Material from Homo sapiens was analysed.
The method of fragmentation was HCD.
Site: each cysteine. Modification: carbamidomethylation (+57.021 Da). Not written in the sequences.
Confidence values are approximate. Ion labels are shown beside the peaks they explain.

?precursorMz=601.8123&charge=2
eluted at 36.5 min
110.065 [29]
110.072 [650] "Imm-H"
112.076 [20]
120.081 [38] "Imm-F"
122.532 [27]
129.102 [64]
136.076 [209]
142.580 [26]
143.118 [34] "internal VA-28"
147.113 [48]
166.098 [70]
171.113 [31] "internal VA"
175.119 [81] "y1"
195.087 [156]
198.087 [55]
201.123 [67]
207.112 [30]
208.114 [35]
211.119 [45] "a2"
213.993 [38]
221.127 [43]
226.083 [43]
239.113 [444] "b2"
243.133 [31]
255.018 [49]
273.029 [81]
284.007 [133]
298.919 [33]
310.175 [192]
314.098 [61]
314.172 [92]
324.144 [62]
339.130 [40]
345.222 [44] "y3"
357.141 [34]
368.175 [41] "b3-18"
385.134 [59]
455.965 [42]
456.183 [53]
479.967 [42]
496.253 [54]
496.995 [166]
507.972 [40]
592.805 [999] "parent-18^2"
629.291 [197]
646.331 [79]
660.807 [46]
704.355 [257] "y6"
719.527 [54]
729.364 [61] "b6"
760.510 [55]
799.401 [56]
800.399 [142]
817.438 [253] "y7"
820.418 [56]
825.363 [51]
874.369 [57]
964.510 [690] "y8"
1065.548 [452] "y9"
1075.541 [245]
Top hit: HTFLTEEVAR, probability 99%
Modified residues: none
Calculated mass: 1201.6091 Da
Explained intensity: 56%
Cleavages seen: 7 of 9
Organism: Homo sapiens
Measured neutral mass: 1201.610 Da